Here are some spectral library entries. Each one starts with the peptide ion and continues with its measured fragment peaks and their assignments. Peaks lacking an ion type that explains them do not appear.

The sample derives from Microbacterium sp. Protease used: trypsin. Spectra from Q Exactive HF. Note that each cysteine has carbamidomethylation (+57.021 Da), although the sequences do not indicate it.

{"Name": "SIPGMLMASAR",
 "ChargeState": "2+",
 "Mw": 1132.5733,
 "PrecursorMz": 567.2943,
 "mzs": [86.097, 104.053, 127.087, 155.082, 157.108, 158.093, 173.129, 175.119, 201.123, 217.137, 245.133, 246.156, 286.122, 316.163, 333.189, 399.206, 404.225, 467.236, 518.241, 530.246, 535.266, 648.350, 779.391, 836.412, 933.464],
 "intensities": [22, 15, 12, 83, 1, 1, 100, 13, 13, 4, 3, 1, 51, 3, 11, 19, 33, 13, 1, 4, 64, 50, 31, 72, 69],
 "annotation": ["immonium L/I", "immonium M", "PG-CO internal", "PG internal", "y1-H2O", "y1-NH3", "a2", "y1", "b2", "ML-CO internal", "ML internal", "y2", "PGM internal", "y3-NH3", "y3", "IPGM internal", "y4", "y9++", "y5-NH3", "PGMLM internal", "y5", "y6", "y7", "y8", "y9"]}
Estimated probability: 99%